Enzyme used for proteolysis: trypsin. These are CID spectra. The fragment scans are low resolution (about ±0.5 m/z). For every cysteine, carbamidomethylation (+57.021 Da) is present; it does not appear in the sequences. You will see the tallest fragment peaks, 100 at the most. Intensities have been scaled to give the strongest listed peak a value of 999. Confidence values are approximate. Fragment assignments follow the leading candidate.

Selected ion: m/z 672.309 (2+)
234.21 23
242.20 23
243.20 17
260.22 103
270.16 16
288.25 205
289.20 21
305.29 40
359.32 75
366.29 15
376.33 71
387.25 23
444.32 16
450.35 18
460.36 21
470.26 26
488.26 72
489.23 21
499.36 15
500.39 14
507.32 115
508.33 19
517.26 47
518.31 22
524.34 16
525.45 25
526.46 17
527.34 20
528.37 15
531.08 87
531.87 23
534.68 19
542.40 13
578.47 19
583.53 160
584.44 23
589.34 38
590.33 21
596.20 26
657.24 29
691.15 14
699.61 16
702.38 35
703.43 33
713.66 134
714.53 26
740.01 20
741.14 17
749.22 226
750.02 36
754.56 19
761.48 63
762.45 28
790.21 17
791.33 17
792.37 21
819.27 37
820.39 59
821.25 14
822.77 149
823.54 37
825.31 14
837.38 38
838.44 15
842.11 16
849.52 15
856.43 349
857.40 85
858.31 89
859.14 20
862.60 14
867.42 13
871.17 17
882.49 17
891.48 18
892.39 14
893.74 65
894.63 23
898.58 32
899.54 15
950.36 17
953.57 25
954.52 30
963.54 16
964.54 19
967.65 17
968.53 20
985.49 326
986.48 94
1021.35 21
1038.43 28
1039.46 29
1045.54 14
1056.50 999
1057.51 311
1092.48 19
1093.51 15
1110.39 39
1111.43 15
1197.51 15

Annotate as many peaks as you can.
y(9) (1056.50); y(7) (856.43); y(8) (985.49); y(9) 13C (1057.51); b(2) or y(3)-NH3 (288.25); y(5) (507.32); a(2) (260.22); y(8) 13C (986.48); y(7) 13C (857.40); b(4) (488.26); y(4) (376.33); y(3) (305.29); b(9) (1110.39); b(6) (837.38); y(9)-H2O (1038.43); b(4)-H2O (470.26); y(2) (234.21); a(4) (460.36); y(5) 13C (508.33); b(9) 13C (1111.43)

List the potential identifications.
TWAEWYMAASK
Confidence: high